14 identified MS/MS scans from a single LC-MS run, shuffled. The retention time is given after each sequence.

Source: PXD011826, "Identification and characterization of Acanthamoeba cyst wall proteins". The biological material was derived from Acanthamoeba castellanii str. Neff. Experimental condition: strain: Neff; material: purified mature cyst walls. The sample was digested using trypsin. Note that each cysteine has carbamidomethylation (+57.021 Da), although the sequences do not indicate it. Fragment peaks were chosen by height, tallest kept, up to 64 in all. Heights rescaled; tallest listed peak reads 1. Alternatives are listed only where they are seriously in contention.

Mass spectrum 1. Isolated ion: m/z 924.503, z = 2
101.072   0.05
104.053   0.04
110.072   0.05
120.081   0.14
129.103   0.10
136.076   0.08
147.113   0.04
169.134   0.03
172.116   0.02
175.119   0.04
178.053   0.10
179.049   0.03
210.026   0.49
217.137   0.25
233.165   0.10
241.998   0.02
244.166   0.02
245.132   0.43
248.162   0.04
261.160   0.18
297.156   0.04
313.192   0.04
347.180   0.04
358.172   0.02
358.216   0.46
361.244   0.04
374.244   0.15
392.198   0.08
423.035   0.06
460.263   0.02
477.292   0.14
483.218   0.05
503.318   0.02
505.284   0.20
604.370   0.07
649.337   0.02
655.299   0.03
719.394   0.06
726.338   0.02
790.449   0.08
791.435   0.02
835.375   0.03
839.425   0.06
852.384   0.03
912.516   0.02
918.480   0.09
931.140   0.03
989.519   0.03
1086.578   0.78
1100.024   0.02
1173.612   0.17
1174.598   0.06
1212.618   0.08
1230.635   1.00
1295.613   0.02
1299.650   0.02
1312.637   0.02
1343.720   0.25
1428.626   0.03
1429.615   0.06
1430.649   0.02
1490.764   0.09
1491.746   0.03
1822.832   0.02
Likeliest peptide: MILFIGSPAQADTAALTK
Conf.: very high, 99%
Ion assignments: y1+ = 147.113 | y2+ = 248.162 | y3+ = 361.244 | y5+ = 503.318 | y6+ = 604.370 | y7+ = 719.394 | y9+ = 918.480 | y10+ = 989.519 | y11+ = 1086.578 | y12+ = 1173.612 | y13+ = 1230.635 | y14+ = 1343.720 | b2+ = 245.132 | b3+ = 358.216 | b4+ = 505.284 | y1-H2O+ = 129.103 | y13-H2O+ = 1212.618 | a2+ = 217.137 | a4+ = 477.292 | internal-LF-CO = 233.165 | internal-LF = 261.160 | internal-PAQ = 297.156 | internal-ILF = 374.244 | internal-PAQAD = 483.218 | imm Q = 101.072 | imm M = 104.053 | imm F = 120.081
Retention time: 34.3 min

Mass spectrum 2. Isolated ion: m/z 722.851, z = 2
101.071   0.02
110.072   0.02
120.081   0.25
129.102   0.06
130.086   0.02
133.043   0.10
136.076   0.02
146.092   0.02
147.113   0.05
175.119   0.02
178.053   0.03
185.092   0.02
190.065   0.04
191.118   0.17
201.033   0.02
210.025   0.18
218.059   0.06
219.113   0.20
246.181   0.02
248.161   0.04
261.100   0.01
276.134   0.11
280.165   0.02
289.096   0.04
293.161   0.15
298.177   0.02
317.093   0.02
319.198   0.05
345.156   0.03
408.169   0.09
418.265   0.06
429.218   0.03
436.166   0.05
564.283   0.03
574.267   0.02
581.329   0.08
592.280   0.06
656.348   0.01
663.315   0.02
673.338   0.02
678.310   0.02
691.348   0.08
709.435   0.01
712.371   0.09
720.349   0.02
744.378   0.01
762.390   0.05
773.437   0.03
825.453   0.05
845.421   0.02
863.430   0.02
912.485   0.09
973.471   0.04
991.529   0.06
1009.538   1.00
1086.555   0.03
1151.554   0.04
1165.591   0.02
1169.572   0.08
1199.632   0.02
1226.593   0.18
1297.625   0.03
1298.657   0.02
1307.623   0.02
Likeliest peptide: FAGCPSLMYVATK
Conf.: very high, 99%
Ion assignments: y1+ = 147.113 | y2+ = 248.161 | y3+ = 319.198 | y4+ = 418.265 | y5+ = 581.329 | y6+ = 712.371 | y7+ = 825.453 | y8+ = 912.485 | y9+ = 1009.538 | y10+ = 1169.572 | y11+ = 1226.593 | y12+ = 1297.625 | b2+ = 219.113 | b3+ = 276.134 | b4+ = 436.166 | y1-H2O+ = 129.102 | y1-NH3+ = 130.086 | y9-H2O+ = 991.529 | y10-H2O+ = 1151.554 | a2+ = 191.118 | a4+ = 408.169 | internal-PS = 185.092 | internal-GC-CO = 190.065 | internal-GC = 218.059 | internal-PSL-H2O = 280.165 | internal-AGC = 289.096 | internal-PSL = 298.177 | internal-PSLM = 429.218 | internal-PSLMY = 592.280 | internal-PSLMYV = 691.348 | imm F = 120.081 | imm C(cam) = 133.043 | imm Y = 136.076
Retention time: 28.0 min

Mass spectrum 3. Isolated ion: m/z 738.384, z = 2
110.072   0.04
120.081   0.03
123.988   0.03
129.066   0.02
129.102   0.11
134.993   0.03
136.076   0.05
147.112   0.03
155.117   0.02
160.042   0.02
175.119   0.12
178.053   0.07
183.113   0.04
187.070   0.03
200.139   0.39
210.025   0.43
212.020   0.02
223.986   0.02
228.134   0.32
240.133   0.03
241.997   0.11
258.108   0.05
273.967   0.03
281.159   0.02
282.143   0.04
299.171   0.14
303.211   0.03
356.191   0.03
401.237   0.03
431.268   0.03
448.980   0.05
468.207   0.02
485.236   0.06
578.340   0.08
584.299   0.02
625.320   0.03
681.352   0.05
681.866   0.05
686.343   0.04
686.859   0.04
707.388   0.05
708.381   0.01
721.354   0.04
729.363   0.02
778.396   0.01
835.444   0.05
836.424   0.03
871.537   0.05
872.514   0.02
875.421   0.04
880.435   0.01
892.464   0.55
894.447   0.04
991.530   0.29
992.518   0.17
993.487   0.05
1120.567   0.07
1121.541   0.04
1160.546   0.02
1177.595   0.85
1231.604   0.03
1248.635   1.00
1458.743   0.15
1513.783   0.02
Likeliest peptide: NLAGEVGQEFQKR
Conf.: very high, 99%
Ion assignments: y1+ = 175.119 | y2+ = 303.211 | y3+ = 431.268 | y4+ = 578.340 | y5+ = 707.388 | y6+ = 835.444 | y7+ = 892.464 | y8+ = 991.530 | y9+ = 1120.567 | y10+ = 1177.595 | y11+ = 1248.635 | y12++ = 681.352 | b2+ = 228.134 | b3+ = 299.171 | b4+ = 356.191 | b5+ = 485.236 | b6+ = 584.299 | y11-NH3+ = 1231.604 | b3-H2O+ = 281.159 | b3-NH3+ = 282.143 | b5-NH3+ = 468.207 | a2+ = 200.139 | internal-AG = 129.066 | internal-GE = 187.070 | internal-QE = 258.108 | imm F = 120.081
Retention time: 23.5 min

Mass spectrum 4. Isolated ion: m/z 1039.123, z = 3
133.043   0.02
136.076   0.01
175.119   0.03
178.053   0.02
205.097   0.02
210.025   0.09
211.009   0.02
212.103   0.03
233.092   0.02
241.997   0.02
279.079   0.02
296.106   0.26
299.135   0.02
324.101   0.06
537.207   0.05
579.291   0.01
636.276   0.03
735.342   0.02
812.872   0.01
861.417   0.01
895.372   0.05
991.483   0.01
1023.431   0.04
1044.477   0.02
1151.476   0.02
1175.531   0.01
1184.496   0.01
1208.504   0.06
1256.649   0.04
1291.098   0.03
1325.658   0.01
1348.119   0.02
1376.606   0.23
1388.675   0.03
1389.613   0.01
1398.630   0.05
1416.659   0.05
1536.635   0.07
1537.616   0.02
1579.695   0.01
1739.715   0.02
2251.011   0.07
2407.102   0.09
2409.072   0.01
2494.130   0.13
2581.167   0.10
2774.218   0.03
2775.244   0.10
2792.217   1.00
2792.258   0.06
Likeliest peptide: CYPNSSGVYRPAGAVCPAGQQCVVSCDR
Conf.: very high, 99%
Ion assignments: y1+ = 175.119 | y4+ = 537.207 | y5+ = 636.276 | y6+ = 735.342 | y7+ = 895.372 | y8+ = 1023.431 | y10+ = 1208.504 | y12+ = 1376.606 | y13+ = 1536.635 | y19++ = 1044.477 | y20+ = 2251.011 | y21++ = 1175.531 | y22+ = 2407.102 | y23+ = 2494.130 | y24+ = 2581.167 | y24++ = 1291.098 | y25++ = 1348.119 | y26+ = 2792.258 | b2+ = 324.101 | y26-NH3+ = 2775.244 | a1+ = 133.043 | a2+ = 296.106 | internal-PN = 212.103 | internal-PNS = 299.135 | imm Y = 136.076
Retention time: 21.5 min

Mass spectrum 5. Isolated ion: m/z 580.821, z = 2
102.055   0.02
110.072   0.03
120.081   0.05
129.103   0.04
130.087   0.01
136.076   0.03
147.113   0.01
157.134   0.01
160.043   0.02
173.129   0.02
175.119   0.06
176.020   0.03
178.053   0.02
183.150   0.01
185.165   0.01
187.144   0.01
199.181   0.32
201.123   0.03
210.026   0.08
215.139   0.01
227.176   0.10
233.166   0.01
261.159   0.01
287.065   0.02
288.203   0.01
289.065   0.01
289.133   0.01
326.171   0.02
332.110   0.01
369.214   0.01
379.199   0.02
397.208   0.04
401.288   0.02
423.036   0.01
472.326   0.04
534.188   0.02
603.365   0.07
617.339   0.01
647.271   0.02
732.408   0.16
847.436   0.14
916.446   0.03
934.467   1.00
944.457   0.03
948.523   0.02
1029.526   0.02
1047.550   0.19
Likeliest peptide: ILSDEMALLR
Conf.: very high, 99%
Ion assignments: y1+ = 175.119 | y2+ = 288.203 | y3+ = 401.288 | y4+ = 472.326 | y5+ = 603.365 | y6+ = 732.408 | y7+ = 847.436 | y8+ = 934.467 | y9+ = 1047.550 | b2+ = 227.176 | a2+ = 199.181 | internal-LS-CO = 173.129 | internal-LS = 201.123 | internal-SDE = 332.110 | imm E = 102.055
Retention time: 30.1 min

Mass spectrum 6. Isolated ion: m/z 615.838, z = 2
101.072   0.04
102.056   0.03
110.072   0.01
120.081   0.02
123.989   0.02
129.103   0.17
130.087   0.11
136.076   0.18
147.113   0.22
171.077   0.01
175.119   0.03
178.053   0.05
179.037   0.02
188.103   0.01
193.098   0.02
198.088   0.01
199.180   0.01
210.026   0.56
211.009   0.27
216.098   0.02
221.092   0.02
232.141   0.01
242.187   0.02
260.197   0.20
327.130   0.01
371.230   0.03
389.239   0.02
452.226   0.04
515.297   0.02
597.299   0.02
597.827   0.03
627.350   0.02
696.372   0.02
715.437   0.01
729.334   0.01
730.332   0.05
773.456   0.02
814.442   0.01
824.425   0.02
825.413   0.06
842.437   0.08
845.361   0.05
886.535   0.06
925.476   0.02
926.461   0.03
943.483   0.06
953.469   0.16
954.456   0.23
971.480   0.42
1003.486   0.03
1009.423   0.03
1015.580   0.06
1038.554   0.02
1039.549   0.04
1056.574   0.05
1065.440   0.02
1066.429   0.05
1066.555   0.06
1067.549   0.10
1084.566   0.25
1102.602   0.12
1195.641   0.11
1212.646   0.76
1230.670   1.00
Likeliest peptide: QSELRVEELK
Conf.: very high, 99%
Ion assignments: y1+ = 147.113 | y2+ = 260.197 | y3+ = 389.239 | y6+ = 773.456 | y7+ = 886.535 | y8+ = 1015.580 | y9+ = 1102.602 | b2+ = 216.098 | b7+ = 842.437 | b8+ = 971.480 | b9+ = 1084.566 | y1-H2O+ = 129.103 | y1-NH3+ = 130.087 | y2-H2O+ = 242.187 | y3-H2O+ = 371.230 | b2-H2O+ = 198.088 | b3-H2O+ = 327.130 | b5-NH3+ = 597.299 | b6-NH3+ = 696.372 | b7-H2O+ = 824.425 | b7-NH3+ = 825.413 | b8-H2O+ = 953.469 | b8-NH3+ = 954.456 | b9-H2O+ = 1066.555 | a1+ = 101.072 | a2+ = 188.103 | a7+ = 814.442 | a8+ = 943.483 | a9+ = 1056.574 | parent+ = 1230.670 | imm E = 102.056
Retention time: 19.8 min

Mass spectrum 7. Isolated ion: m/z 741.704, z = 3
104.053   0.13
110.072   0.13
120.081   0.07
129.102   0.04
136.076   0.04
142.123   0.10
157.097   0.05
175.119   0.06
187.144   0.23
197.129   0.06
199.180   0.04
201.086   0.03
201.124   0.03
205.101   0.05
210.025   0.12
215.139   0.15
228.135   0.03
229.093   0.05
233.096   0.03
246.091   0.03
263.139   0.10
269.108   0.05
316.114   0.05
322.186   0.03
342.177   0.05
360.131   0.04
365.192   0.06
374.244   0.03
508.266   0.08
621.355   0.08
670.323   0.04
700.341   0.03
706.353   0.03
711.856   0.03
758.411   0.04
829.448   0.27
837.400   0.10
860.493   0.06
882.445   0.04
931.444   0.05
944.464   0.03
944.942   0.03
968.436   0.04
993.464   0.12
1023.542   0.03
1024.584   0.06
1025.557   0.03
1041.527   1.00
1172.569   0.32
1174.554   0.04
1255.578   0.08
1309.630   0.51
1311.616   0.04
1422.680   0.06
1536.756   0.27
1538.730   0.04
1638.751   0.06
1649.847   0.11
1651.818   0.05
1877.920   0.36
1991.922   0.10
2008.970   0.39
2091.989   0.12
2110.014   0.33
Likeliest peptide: ITMNNINIHMPDAHLWFR
Conf.: very high, 99%
Ion assignments: y1+ = 175.119 | y2+ = 322.186 | y3+ = 508.266 | y4+ = 621.355 | y5+ = 758.411 | y6+ = 829.448 | y8+ = 1041.527 | y9+ = 1172.569 | y10+ = 1309.630 | y11++ = 711.856 | y12+ = 1536.756 | y13+ = 1649.847 | y14++ = 882.445 | y15+ = 1877.920 | y16+ = 2008.970 | y17+ = 2110.014 | b2+ = 215.139 | y16-NH3+ = 1991.922 | y17-H2O+ = 2091.989 | b2-H2O+ = 197.129 | b6-NH3+ = 670.323 | a2+ = 187.144 | internal-TM-CO = 205.101 | internal-NI = 228.135 | internal-NN = 229.093 | internal-TM = 233.096 | internal-MN = 246.091 | internal-HM = 269.108 | internal-NNI = 342.177 | internal-MNN = 360.131 | internal-NIH = 365.192 | imm M = 104.053 | imm H = 110.072 | imm F = 120.081
Retention time: 33.5 min

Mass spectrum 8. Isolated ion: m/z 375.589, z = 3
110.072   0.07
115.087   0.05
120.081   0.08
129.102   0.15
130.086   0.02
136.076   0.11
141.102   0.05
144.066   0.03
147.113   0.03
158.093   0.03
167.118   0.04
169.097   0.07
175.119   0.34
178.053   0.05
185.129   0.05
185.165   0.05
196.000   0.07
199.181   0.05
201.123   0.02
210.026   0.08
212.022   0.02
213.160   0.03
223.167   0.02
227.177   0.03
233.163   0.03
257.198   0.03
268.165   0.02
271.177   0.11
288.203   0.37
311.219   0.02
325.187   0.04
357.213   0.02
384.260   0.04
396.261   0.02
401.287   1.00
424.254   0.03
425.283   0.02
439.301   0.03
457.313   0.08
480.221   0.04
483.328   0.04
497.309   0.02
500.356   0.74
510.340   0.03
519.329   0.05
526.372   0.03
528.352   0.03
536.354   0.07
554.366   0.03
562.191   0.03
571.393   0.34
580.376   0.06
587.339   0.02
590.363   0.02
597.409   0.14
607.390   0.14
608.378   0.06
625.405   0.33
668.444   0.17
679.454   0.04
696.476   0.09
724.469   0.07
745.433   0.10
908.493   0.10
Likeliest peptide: KKVTPAVIIR
Conf.: very high, 99%
Ion assignments: y1+ = 175.119 | y2+ = 288.203 | y3+ = 401.287 | y4+ = 500.356 | y5+ = 571.393 | y6+ = 668.444 | b2+ = 257.198 | b2++ = 129.102 | b4+ = 457.313 | b5+ = 554.366 | b6+ = 625.405 | b7+ = 724.469 | y1-NH3+ = 158.093 | y2-NH3+ = 271.177 | y3-NH3+ = 384.260 | y4-NH3+ = 483.328 | b4-H2O+ = 439.301 | b5-H2O+ = 536.354 | b6-H2O+ = 607.390 | b6-NH3+ = 608.378 | a5+ = 526.372 | a6+ = 597.409 | a7+ = 696.476 | internal-PA-CO = 141.102 | internal-PA = 169.097 | internal-VI-CO = 185.165 | internal-II-CO = 199.181 | internal-VT = 201.123 | internal-VI = 213.160 | internal-II = 227.177 | internal-PAV = 268.165
Retention time: 17.1 min

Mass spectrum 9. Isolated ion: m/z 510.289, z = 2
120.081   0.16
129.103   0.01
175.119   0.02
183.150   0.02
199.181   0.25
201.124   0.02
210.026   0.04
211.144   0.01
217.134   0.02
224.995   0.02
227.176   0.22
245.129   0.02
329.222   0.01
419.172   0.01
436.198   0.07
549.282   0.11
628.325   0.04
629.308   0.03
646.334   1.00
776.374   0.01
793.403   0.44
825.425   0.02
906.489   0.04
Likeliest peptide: LLFPLTCR
Conf.: very high, 99%
Ion assignments: y1+ = 175.119 | y3+ = 436.198 | y4+ = 549.282 | y5+ = 646.334 | y6+ = 793.403 | y7+ = 906.489 | b2+ = 227.176 | y3-NH3+ = 419.172 | y5-H2O+ = 628.325 | y5-NH3+ = 629.308 | y6-NH3+ = 776.374 | a2+ = 199.181 | internal-PL-CO = 183.150 | internal-PL = 211.144 | internal-FP-CO = 217.134 | internal-FP = 245.129 | imm F = 120.081
Retention time: 31.2 min

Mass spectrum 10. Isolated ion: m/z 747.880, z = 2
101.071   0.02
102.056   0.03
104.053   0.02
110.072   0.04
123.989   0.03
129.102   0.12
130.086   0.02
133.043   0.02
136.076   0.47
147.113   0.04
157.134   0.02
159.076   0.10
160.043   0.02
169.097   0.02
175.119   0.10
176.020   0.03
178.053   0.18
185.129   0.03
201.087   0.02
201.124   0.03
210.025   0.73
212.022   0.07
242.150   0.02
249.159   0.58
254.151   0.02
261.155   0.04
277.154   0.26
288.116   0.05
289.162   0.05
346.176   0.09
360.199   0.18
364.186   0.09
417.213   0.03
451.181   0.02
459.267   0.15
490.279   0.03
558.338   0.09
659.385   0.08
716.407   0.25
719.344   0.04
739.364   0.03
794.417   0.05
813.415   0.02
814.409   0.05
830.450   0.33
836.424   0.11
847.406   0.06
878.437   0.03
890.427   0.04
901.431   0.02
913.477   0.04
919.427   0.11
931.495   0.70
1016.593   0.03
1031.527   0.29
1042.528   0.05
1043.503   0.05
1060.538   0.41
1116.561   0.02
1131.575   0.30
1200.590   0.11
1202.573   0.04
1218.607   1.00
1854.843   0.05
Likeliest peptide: YLSAETNGTVVANR
Conf.: very high, 99%
Ion assignments: y1+ = 175.119 | y2+ = 289.162 | y3+ = 360.199 | y4+ = 459.267 | y5+ = 558.338 | y6+ = 659.385 | y7+ = 716.407 | y8+ = 830.450 | y9+ = 931.495 | y10+ = 1060.538 | y11+ = 1131.575 | y12+ = 1218.607 | b2+ = 277.154 | b3+ = 364.186 | y8-NH3+ = 813.415 | y9-H2O+ = 913.477 | y10-H2O+ = 1042.528 | y10-NH3+ = 1043.503 | y12-H2O+ = 1200.590 | b3-H2O+ = 346.176 | b4-H2O+ = 417.213 | a2+ = 249.159 | parent-NH3++ = 739.364 | internal-SA = 159.076 | internal-AE = 201.087 | internal-LS = 201.124 | imm E = 102.056 | imm Y = 136.076
Retention time: 19.4 min

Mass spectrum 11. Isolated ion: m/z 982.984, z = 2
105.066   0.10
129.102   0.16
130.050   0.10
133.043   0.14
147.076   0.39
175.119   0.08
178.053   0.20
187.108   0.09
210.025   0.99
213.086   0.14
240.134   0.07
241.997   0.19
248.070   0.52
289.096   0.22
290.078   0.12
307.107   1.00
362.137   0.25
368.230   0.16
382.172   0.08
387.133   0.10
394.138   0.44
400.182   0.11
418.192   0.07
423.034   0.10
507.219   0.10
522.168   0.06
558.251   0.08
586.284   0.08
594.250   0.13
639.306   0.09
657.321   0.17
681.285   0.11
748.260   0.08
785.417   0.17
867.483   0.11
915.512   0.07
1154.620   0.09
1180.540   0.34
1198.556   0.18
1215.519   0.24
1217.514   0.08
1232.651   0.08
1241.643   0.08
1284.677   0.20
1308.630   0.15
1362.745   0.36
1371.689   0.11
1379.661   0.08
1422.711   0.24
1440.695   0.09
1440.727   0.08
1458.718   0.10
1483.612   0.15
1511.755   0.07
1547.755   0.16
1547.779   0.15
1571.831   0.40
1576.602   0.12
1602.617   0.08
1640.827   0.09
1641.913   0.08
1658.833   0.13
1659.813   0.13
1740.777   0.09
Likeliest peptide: VSGSSPAAKPSTTLSSLSCQ
Conf.: very high, 99%
Ion assignments: y1+ = 147.076 | y2+ = 307.107 | y3+ = 394.138 | y4+ = 507.219 | y5+ = 594.250 | y6+ = 681.285 | y11+ = 1180.540 | y12+ = 1308.630 | y13+ = 1379.661 | y15+ = 1547.779 | b2+ = 187.108 | b5+ = 418.192 | b7+ = 586.284 | b8+ = 657.321 | b9+ = 785.417 | b14+ = 1284.677 | b15+ = 1371.689 | b16+ = 1458.718 | b17+ = 1571.831 | b18+ = 1658.833 | y1-NH3+ = 130.050 | y2-H2O+ = 289.096 | y2-NH3+ = 290.078 | b5-H2O+ = 400.182 | b8-H2O+ = 639.306 | b16-H2O+ = 1440.727 | b18-H2O+ = 1640.827 | internal-PAA = 240.134 | internal-SC = 248.070 | internal-PAAK = 368.230 | imm C(cam) = 133.043
Retention time: 21.8 min

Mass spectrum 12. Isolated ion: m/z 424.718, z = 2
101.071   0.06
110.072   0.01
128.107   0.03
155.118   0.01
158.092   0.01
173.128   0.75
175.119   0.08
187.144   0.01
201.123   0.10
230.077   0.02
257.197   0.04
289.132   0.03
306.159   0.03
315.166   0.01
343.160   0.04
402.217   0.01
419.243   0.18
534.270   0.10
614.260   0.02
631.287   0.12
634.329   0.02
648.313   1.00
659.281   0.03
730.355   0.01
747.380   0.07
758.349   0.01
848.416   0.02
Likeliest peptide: TVNDLMR
Conf.: very high, 99%
Ion assignments: y1+ = 175.119 | y2+ = 306.159 | y3+ = 419.243 | y4+ = 534.270 | y5+ = 648.313 | y6+ = 747.380 | b2+ = 201.123 | b3+ = 315.166 | y1-NH3+ = 158.092 | y2-NH3+ = 289.132 | y3-NH3+ = 402.217 | y5-NH3+ = 631.287 | y6-NH3+ = 730.355 | a2+ = 173.128 | internal-ND = 230.077 | internal-NDL = 343.160
Retention time: 18.9 min

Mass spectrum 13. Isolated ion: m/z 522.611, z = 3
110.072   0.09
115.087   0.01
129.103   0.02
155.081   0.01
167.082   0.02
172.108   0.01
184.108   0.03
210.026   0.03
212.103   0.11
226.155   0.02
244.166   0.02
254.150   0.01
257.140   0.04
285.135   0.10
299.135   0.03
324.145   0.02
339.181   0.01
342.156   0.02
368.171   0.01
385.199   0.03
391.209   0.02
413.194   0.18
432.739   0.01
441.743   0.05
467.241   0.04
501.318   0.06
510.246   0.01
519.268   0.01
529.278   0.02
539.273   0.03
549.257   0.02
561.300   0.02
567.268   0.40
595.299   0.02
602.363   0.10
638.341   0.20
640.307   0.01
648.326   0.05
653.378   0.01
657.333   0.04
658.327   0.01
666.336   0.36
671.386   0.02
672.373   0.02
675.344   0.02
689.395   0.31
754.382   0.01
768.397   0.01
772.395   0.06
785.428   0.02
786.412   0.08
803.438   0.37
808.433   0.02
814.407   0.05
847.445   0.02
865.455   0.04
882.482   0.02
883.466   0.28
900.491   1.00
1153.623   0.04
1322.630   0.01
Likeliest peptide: HFGAPGVPNSTTRPK
Conf.: very high, 99%
Ion assignments: y2+ = 244.166 | y4+ = 501.318 | y5+ = 602.363 | y6+ = 689.395 | y7+ = 803.438 | y8+ = 900.491 | y11+ = 1153.623 | b2+ = 285.135 | b3+ = 342.156 | b4+ = 413.194 | b5+ = 510.246 | b6+ = 567.268 | b7+ = 666.336 | y1-H2O+ = 129.103 | y2-H2O+ = 226.155 | y6-H2O+ = 671.386 | y6-NH3+ = 672.373 | y7-H2O+ = 785.428 | y7-NH3+ = 786.412 | y8-H2O+ = 882.482 | y8-NH3+ = 883.466 | y8-H2O++ = 441.743 | b3-H2O+ = 324.145 | b6-H2O+ = 549.257 | b7-H2O+ = 648.326 | a2+ = 257.140 | a4+ = 385.199 | a6+ = 539.273 | a7+ = 638.341 | internal-PG = 155.081 | internal-PN-CO = 184.108 | internal-PN = 212.103 | internal-PGV = 254.150 | internal-PNS = 299.135 | internal-PNSTTR = 657.333 | imm H = 110.072
Retention time: 16.6 min

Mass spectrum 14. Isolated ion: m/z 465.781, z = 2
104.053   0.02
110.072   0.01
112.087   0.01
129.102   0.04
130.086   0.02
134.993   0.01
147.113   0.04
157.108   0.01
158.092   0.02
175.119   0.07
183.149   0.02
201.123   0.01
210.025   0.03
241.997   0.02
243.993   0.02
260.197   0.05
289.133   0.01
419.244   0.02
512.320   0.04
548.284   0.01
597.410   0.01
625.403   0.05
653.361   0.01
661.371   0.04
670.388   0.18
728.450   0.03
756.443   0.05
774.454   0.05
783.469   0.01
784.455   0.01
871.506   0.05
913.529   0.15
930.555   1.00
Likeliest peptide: RIIELMR
Conf.: very high, 99%
Ion assignments: y1+ = 175.119 | y3+ = 419.244 | y4+ = 548.284 | y5+ = 661.371 | y6+ = 774.454 | b4+ = 512.320 | b5+ = 625.403 | b6+ = 756.443 | y1-H2O+ = 157.108 | y1-NH3+ = 158.092 | y2-NH3+ = 289.133 | a5+ = 597.410 | a6+ = 728.450 | parent+ = 930.555 | imm M = 104.053 | imm R-NH3 = 112.087
Retention time: 21.8 min